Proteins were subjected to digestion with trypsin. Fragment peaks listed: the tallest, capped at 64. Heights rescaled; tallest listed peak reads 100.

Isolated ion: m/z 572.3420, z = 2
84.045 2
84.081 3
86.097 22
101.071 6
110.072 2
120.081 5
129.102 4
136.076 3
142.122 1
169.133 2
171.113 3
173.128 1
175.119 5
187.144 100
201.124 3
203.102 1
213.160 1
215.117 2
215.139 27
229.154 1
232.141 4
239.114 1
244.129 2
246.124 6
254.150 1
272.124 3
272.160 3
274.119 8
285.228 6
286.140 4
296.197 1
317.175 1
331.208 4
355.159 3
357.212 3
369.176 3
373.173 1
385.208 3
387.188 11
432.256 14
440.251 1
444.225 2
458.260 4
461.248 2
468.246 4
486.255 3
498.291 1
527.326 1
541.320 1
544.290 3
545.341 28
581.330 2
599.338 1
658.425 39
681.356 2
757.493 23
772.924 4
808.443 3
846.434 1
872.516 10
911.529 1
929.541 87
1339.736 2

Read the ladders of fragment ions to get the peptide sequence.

Precursor m/z 572.3420 at 2+ works out to 1142.669 Da neutral mass.

y series from the C-terminal end, starting value H2O + H+ (19.018):
y1 175.119: +156.101 = R
y2 232.141: +57.022 = G
y3 331.208: +99.067 = V
y4 432.256: +101.048 = T
y5 545.341: +113.085 = L/I
y6 658.425: +113.084 = L/I
y7 757.493: +99.068 = V
y8 872.516: +115.023 = D
y9 929.541: +57.025 = G
MH+ exceeds the last y ion by 214.14, corresponding to possibly L/I + T (order not shown)

The b ions, taken from the N-terminus, build up from a proton (1.007):
b2 215.139: +214.132 = possibly L/I + T (order not shown)
b3 272.160: +57.021 = G
b4 387.188: +115.028 = D
b5 486.255: +99.067 = V
b6 599.338: +113.083 = L/I

The steps fix [gap 214.132]GDVLLTVGR, where a mass stands for residues that they leave open. Each L may be isoleucine.

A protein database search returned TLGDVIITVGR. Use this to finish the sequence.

214.132 Da is TL, whose residues add up to 214.132.
Calculated mass 1142.666 Da; observed 1142.669 Da.

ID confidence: 99%
Peaks accounted for: 86.097 is immonium L/I; 171.113 is int. LG; 173.128 is int. TV-CO; 175.119 is y1; 187.144 is a2; 201.124 is int. TV; 213.160 is int. VI; 215.117 is y2-NH3; 215.139 is b2; 232.141 is y2; 254.150 is b3-H2O; 272.124 is int. GDV; 272.160 is b3; 286.140 is int. LGD; 331.208 is y3; 369.176 is b4-H2O; 385.208 is int. LGDV; 387.188 is b4; 432.256 is y4; 458.260 is a5; 468.246 is b5-H2O; 486.255 is b5; 527.326 is y5-H2O; 545.341 is y5; 581.330 is b6-H2O; 599.338 is b6; 658.425 is y6; 757.493 is y7; 872.516 is y8; 911.529 is y9-H2O; 929.541 is y9